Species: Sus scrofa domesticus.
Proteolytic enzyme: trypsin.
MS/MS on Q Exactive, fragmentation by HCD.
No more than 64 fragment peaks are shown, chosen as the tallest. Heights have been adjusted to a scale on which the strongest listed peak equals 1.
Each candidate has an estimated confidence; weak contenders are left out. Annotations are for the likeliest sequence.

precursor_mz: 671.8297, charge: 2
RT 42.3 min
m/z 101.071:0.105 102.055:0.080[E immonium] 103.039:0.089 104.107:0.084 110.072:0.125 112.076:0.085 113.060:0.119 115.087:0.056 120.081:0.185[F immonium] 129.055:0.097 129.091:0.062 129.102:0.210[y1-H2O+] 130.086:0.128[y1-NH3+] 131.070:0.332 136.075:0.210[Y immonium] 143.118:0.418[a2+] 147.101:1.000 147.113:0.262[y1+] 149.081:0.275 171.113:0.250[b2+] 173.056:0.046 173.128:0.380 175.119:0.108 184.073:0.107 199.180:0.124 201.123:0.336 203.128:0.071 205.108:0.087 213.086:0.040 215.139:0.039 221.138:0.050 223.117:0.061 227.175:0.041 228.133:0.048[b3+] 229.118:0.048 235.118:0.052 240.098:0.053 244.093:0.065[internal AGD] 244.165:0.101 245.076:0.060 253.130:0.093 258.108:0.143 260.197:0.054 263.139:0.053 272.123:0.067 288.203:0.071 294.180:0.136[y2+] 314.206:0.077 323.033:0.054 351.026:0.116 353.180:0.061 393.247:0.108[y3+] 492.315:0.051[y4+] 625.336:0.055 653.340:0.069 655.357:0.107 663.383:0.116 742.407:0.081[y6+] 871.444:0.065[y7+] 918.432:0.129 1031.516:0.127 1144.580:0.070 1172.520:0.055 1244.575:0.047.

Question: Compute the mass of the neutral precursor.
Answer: (m/z − 1.00728) × 2 = 1341.645 Da.

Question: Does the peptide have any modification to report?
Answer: Nope.

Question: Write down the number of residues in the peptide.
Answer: The peptide is 12 residues long.

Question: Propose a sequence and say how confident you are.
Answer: VAGDEESYVVFK
Certainty: 99%

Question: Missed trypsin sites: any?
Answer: None.